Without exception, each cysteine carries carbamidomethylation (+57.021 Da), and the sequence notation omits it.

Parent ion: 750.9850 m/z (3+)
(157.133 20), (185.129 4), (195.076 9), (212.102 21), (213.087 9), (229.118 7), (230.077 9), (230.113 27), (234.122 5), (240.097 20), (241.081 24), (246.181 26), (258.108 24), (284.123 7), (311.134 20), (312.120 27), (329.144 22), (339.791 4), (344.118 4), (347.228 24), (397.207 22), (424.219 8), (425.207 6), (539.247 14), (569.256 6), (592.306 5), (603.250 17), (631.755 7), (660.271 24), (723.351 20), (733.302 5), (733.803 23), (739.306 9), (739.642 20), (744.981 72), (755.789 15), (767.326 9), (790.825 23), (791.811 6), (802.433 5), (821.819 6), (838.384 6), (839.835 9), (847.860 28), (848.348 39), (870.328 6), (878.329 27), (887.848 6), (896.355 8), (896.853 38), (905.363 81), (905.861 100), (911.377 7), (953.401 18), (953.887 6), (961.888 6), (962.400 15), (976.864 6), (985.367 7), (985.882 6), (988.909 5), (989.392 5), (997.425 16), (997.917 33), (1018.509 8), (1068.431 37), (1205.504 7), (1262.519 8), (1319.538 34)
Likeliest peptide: QEAIDNNFGGHDDDMNMTVK (99%)
Chemical formula: C91H139N27O36S2 | Precursor mass error: +0.6 ppm | Bonds covered: 16 of 19 | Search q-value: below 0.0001 | Source protein: Ubiquitin carboxyl-terminal hydrolase 7 (NEZAVI_LOCUS86, A0A9P0GUK6) | Taxon: Nezara viridula | Precursor neutral mass: 2249.933 Da
What each peak is: internal AI-28 157.133, internal AI 185.129, internal ID 229.118, internal DN 230.077, a2 230.113, b2-18 240.097, b2-17 241.081, y2 246.181, b2 258.108, b3-18 311.134, b3-17 312.120, b3 329.144, internal DNN 344.118, y3 347.228, b4-18 424.219, b4-17 425.207, b5-18 539.247, y5 592.306, y10^2+ 603.250, y11^2+ 631.755, y12^2+ 660.271, y6 723.351, y13^2+ 733.803, precursor-18^3+ 744.981, b14-18^2+ 755.789, b7-18 767.326, y14^2+ 790.825, b15-17^2+ 821.819, y7 838.384, y15^2+ 847.860, b16-18^2+ 878.329, y16-18^2+ 896.355, y16-17^2+ 896.853, y16^2+ 905.363, y16^2+ 13C 905.861, y8 953.401, y17^2+ 961.888, y18-17^2+ 988.909, y18^2+ 997.425, y9 1068.431, y10 1205.504, y11 1262.519, y12 1319.538

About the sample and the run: The sample was obtained from Nezara viridula. Digestion was done with trypsin. Acquired on Q Exactive Plus.